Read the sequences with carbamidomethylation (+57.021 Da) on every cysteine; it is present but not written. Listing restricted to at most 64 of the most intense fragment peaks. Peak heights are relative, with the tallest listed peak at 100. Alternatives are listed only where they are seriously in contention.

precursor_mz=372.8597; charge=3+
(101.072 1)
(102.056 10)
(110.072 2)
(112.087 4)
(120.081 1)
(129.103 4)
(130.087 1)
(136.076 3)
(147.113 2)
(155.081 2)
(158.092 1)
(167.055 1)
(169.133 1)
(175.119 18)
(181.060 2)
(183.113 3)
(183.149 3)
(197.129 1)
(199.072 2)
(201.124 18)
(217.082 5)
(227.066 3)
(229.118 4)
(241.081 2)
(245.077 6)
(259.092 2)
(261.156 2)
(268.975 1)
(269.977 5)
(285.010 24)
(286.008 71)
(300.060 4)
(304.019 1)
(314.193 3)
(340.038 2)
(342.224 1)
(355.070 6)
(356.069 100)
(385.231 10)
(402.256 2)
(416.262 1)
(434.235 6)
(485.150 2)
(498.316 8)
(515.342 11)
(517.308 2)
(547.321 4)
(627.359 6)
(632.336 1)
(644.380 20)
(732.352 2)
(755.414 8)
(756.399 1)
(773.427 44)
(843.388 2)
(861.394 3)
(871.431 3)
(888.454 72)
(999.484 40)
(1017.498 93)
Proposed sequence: VEDEELARR (very high)
PTMs: none | Formula: C45H77N15O18 | Calculated monoisotopic mass: 1115.5571 Da | Precursor mass error: +0.2 ppm | Bonds covered: 7 of 8 | From protein: Cilia- and flagella-associated protein 36 (Tb10.70.1130, Q38B23) | Residues: 361-369 | Protein's organism: Trypanosoma brucei | Precursor neutral mass: 1115.557 Da
Fragment ions:
(101.072 1) <?>
(102.056 10) <imm E>
(110.072 2) <?>
(112.087 4) <imm R-NH3>
(120.081 1) <?>
(129.103 4) <?>
(130.087 1) <?>
(136.076 3) <?>
(147.113 2) <?>
(155.081 2) <?>
(158.092 1) <y_1-NH3+>
(167.055 1) <?>
(169.133 1) <?>
(175.119 18) <y_1+>
(181.060 2) <?>
(183.113 3) <?>
(183.149 3) <?>
(197.129 1) <?>
(199.072 2) <?>
(201.124 18) <a_2+>
(217.082 5) <ED-CO internal>
(227.066 3) <ED-H2O internal>
(229.118 4) <b_2+>
(241.081 2) <EE-H2O internal>
(245.077 6) <ED internal>
(259.092 2) <EE internal>
(261.156 2) <?>
(268.975 1) <?>
(269.977 5) <?>
(285.010 24) <?>
(286.008 71) <?>
(300.060 4) <?>
(304.019 1) <?>
(314.193 3) <y_2-NH3+>
(340.038 2) <?>
(342.224 1) <?>
(355.070 6) <?>
(356.069 100) <?>
(385.231 10) <y_3-NH3+>
(402.256 2) <y_3+>
(416.262 1) <?>
(434.235 6) <?>
(485.150 2) <?>
(498.316 8) <y_4-NH3+>
(515.342 11) <y_4+>
(517.308 2) <?>
(547.321 4) <?>
(627.359 6) <y_5-NH3+>
(632.336 1) <?>
(644.380 20) <y_5+>
(732.352 2) <?>
(755.414 8) <y_6-H2O+>
(756.399 1) <y_6-NH3+>
(773.427 44) <y_6+>
(843.388 2) <?>
(861.394 3) <?>
(871.431 3) <y_7-NH3+>
(888.454 72) <y_7+>
(999.484 40) <y_8-H2O+>
(1017.498 93) <y_8+>

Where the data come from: Source organism: Trypanosoma brucei. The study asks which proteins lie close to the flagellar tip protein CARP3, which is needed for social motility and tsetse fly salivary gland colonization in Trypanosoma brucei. The sample: material: cells; time: bloodstream form. Proteolytic enzyme: trypsin. Analysis was carried out on Q Exactive. Processing: isotope clusters collapsed and converted to charge 1; other peaks left as measured.